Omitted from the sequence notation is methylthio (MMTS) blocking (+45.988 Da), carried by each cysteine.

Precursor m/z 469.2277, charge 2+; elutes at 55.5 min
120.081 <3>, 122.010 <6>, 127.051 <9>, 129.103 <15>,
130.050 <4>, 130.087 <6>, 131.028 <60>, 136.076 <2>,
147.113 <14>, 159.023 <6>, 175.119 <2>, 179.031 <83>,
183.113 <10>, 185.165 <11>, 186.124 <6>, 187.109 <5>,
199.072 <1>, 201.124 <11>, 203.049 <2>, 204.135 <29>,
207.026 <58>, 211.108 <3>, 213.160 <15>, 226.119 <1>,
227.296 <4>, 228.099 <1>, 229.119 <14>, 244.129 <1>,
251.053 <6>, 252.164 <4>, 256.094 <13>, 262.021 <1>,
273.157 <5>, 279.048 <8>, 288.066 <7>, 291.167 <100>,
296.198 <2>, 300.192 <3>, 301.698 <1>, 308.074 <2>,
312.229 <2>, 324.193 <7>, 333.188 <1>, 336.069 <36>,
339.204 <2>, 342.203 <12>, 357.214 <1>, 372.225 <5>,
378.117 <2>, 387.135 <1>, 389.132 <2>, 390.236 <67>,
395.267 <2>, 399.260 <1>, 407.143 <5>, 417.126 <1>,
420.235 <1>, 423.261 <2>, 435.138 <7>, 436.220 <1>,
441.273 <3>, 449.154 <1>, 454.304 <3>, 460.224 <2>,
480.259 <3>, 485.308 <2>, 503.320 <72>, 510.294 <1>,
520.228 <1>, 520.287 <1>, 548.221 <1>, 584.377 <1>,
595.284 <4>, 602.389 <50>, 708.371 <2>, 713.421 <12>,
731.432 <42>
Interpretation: GCEVIVSGK - 99%
Elemental formula: C38H68N10O13S2 | Precursor error: -0.0 ppm | Share of listed intensity explained: 82% | Observed mass: 936.441 Da | Order not shown by the fragments: G1-C2
Assigned peaks: y1-H2O = 129.103, y1-NH3 = 130.087, y1 = 147.113, a2 = 179.031, int(VI-CO) = 185.165, y2-H2O = 186.124, y2-NH3 = 187.109, int(EV-CO) = 201.124, y2 = 204.135, b2 = 207.026, int(EV-H2O) = 211.108, int(VI) = 213.160, int(VSG-H2O) = 226.119, int(EV) = 229.119, int(VSG) = 244.129, int(CE-CO) = 251.053, y5^2 = 252.164, y3-H2O = 273.157, int(CE) = 279.048, y3 = 291.167, int(IVS) = 300.192, y6^2 = 301.698, a3 = 308.074, int(VIV) = 312.229, int(EVI-H2O) = 324.193, b3 = 336.069, int(EVI) = 342.203, y7-H2O^2 = 357.214, y4-H2O = 372.225, int(CEV) = 378.117, y4 = 390.236, int(VIVS) = 399.260, a4 = 407.143, b4-H2O = 417.126, b4 = 435.138, int(EVIV) = 441.273, p-H2O^2 = 460.224, y5-H2O = 485.308, y5 = 503.320, a5 = 520.228, b5 = 548.221, y6-H2O = 584.377, y6 = 602.389, y7-H2O = 713.421, y7 = 731.432

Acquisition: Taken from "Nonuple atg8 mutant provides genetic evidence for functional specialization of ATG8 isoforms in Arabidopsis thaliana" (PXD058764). Derived from Arabidopsis thaliana. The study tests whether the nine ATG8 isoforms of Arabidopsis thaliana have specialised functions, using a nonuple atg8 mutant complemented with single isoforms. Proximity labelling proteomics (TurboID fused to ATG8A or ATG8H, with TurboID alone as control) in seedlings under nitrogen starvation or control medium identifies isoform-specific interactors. Cleaved with trypsin. Acquisition: HCD on Orbitrap Exploris 480.